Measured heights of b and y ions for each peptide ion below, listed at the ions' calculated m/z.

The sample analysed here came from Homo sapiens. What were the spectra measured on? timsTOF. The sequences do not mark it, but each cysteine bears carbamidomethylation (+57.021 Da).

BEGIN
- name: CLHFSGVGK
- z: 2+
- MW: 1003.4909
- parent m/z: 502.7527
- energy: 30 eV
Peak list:
303.203 = 93 [y3]
360.224 = 81 [y4]
411.181 = 42 [b3]
447.256 = 69 [y5]
594.325 = 54 [y6]
645.281 = 27 [b5]
702.303 = 59 [b6]
731.383 = 100 [y7]
801.371 = 31 [b7]
844.468 = 47 [y8]
END

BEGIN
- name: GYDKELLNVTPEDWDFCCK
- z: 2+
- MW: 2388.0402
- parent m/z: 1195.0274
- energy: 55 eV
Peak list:
307.143 = 100 [y2]
467.174 = 93 [y3]
593.257 = 79 [b5]
614.242 = 31 [y4]
706.341 = 37 [b6]
729.269 = 65 [y5]
819.425 = 38 [b7]
915.349 = 44 [y6]
1032.536 = 45 [b9]
1133.584 = 18 [b10]
1256.471 = 37 [y9]
1357.519 = 27 [y10]
END

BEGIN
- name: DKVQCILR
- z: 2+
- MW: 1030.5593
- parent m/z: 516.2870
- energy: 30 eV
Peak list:
288.203 = 21 [y2]
401.287 = 38 [y3]
471.256 = 25 [b4]
561.318 = 31 [y4]
689.376 = 100 [y5]
744.371 = 23 [b6]
788.445 = 64 [y6]
857.455 = 16 [b7]
END

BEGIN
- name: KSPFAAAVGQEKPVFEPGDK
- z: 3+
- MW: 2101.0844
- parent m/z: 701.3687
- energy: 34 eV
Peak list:
416.214 = 100 [y4]
508.774 = 32 [y9^2]
531.293 = 26 [b5]
545.257 = 38 [y5]
607.830 = 28 [b12^2]
656.356 = 40 [b13^2]
665.836 = 14 [y12^2]
673.367 = 13 [b7]
692.325 = 27 [y6]
715.370 = 50 [y13^2]
750.888 = 42 [y14^2]
786.407 = 35 [y15^2]
829.457 = 66 [b9]
888.446 = 51 [y8]
895.460 = 40 [y17^2]
920.983 = 39 [b18^2]
943.986 = 33 [y18^2]
957.515 = 39 [b10]
987.502 = 22 [y19^2]
END

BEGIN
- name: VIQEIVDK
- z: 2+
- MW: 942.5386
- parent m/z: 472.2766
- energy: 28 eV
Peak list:
262.140 = 15 [y2]
361.208 = 29 [y3]
470.261 = 20 [b4]
474.292 = 41 [y4]
603.335 = 35 [y5]
731.393 = 100 [y6]
797.440 = 38 [b7]
844.477 = 23 [y7]
END

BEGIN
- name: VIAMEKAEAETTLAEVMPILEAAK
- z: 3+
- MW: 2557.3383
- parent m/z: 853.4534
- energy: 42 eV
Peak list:
415.237 = 8 [b4]
418.230 = 52 [y4]
486.283 = 50 [y9^2]
550.805 = 60 [y10^2]
644.398 = 100 [y6]
693.389 = 66 [y13^2]
694.361 = 60 [b13^2]
741.451 = 30 [y7]
843.935 = 40 [b16^2]
843.953 = 50 [y16^2]
END

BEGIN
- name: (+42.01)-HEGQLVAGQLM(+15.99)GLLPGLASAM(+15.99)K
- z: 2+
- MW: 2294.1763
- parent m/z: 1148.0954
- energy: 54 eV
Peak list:
523.254 = 31 [y5]
636.339 = 63 [y6]
706.352 = 53 [b6]
962.469 = 100 [b9]
1016.581 = 55 [y10]
END

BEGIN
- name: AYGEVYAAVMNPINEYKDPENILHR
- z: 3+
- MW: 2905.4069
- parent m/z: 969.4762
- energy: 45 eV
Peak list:
235.108 = 68 [b2]
292.129 = 38 [b3]
421.172 = 95 [b4]
425.262 = 32 [y3]
520.240 = 35 [b5]
538.346 = 38 [y4]
683.304 = 49 [b6]
754.341 = 34 [b7]
764.381 = 100 [y12^2]
825.378 = 35 [b8]
869.450 = 31 [y14^2]
878.484 = 37 [y7]
924.446 = 49 [b9]
926.471 = 29 [y15^2]
991.991 = 45 [y16^2]
993.511 = 41 [y8]
1041.526 = 41 [y17^2]
1077.044 = 80 [y18^2]
1112.563 = 51 [y19^2]
1121.606 = 18 [y9]
1194.094 = 42 [y20^2]
1336.661 = 38 [y23^2]
END

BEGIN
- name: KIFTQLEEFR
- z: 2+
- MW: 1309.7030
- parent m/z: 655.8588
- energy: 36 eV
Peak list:
322.187 = 14 [y2]
389.255 = 40 [b3]
451.230 = 69 [y3]
580.273 = 32 [y4]
618.361 = 41 [b5]
693.357 = 54 [y5]
731.445 = 50 [b6]
821.415 = 36 [y6]
922.463 = 100 [y7]
989.530 = 52 [b8]
1069.531 = 48 [y8]
1182.615 = 54 [y9]
END